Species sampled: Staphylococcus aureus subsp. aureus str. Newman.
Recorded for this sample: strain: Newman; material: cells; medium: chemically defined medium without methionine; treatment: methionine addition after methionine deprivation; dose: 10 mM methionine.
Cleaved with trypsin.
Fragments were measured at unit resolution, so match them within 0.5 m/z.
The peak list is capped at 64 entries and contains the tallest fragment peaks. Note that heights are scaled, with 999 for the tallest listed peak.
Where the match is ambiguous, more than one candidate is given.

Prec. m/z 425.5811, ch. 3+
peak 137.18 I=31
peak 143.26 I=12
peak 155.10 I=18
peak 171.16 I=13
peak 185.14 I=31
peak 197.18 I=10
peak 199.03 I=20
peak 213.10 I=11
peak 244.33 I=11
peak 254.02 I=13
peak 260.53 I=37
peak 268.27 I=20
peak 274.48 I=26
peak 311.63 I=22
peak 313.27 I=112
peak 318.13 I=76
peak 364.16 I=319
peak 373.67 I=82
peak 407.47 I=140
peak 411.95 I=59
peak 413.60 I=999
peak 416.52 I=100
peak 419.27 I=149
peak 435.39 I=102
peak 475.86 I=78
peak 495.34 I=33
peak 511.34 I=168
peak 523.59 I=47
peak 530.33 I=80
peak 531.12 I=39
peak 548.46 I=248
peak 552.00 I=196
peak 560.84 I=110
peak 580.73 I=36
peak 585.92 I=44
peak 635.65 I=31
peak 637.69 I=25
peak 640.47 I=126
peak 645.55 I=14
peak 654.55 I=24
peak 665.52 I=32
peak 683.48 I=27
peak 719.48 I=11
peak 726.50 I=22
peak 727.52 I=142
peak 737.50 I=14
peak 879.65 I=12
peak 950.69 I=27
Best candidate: K[+8.0142]AVAGLSEDQLK[+8.0142], secure
Modifications: a heavy SILAC label on K1 and a heavy SILAC label on K12
Error: +0.2 ppm
Explained intensity: 45%
Backbone bonds with an ion: 5 of 11
Measured neutral mass: 1273.721 Da
Interpreted peaks: 268.27 -> y2+ +LK[+8.0142], 511.34 -> y4+ +DQ, 640.47 -> y5+ +E, 727.52 -> y6+ +S, 364.16 -> y6++, 435.39 -> b5+, 548.46 -> b6+ +L, 137.18 -> y1-H2O+, 411.95 -> y7-H2O++, 950.69 -> y9-H2O+, 475.86 -> y9-H2O++, 495.34 -> b10-H2O++, 552.00 -> b11-H2O++, 407.47 -> a5+, 560.84 -> b11++ or y11-H2O++